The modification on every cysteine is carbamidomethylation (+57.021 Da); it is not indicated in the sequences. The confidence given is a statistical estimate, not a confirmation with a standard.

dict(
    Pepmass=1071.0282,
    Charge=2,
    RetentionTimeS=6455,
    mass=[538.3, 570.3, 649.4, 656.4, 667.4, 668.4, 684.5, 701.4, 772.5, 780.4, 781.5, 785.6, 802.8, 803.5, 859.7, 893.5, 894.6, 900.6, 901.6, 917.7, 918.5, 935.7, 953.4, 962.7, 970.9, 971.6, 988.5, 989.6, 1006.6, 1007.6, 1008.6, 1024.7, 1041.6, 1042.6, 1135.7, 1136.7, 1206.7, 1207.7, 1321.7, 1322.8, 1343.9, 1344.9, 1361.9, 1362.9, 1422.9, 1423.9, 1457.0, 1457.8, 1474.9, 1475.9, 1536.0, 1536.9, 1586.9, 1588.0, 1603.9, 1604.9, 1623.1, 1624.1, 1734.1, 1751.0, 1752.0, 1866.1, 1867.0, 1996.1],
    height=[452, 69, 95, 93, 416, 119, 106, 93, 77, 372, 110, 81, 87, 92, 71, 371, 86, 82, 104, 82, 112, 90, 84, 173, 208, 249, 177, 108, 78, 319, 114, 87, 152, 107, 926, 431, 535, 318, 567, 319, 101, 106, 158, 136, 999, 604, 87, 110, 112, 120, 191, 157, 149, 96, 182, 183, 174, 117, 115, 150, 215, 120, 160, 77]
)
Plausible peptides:
1. SLFGNSLTDAAGNLLEFDEK	99%
Formula: C94H145N23O34
Source protein: PDxFFG protein (mhp165, Q601N7)
Protein's organism: Mesomycoplasma hyopneumoniae
Marked peaks: 1422.9 [y13], 1135.7 [y10], 1423.9 [y13+i], 1321.7 [y12], 1206.7 [y11], 538.3 [y4], 1136.7 [y10+i], 667.4 [y5], 780.4 [y6], 893.5 [y7], 1007.6 [y8], 1322.8 [y12+i], 1207.7 [y11+i], 1536.0 [y14], 1604.9 [b16+i], 1603.9 [b16], 988.5 [b10-H2O], 1867.0 [b18+i], 1536.9 [y14+i], 1751.0 [b17], 1586.9 [b16-NH3], 1475.9 [b15+i], 1866.1 [b18], 668.4 [y5+i], 1008.6 [y8+i], 918.5 [b9-NH3], 1474.9 [b15], 1457.8 [b15-NH3], 781.5 [y6+i], 1588.0 [b16-NH3+i], 649.4 [y5-H2O], 701.4 [b7-H2O], 803.5 [b8-NH3], 935.7 [b9], 894.6 [y7+i], 917.7 [b9-H2O], 1006.6 [b10]

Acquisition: Species listed for the study: Mesomycoplasma hyopneumoniae 232 and Mycoplasma feriruminatoris. Sample conditions: strain: 232; material: cells; medium: Hayflick medium without glucose with 0.5% sodium pyruvate; time: 48 h growth. Enzymatic digestion was performed using trypsin. Instrument and fragmentation method: LTQ Orbitrap Velos, CID. Expect fragment mass errors of up to 0.5 m/z.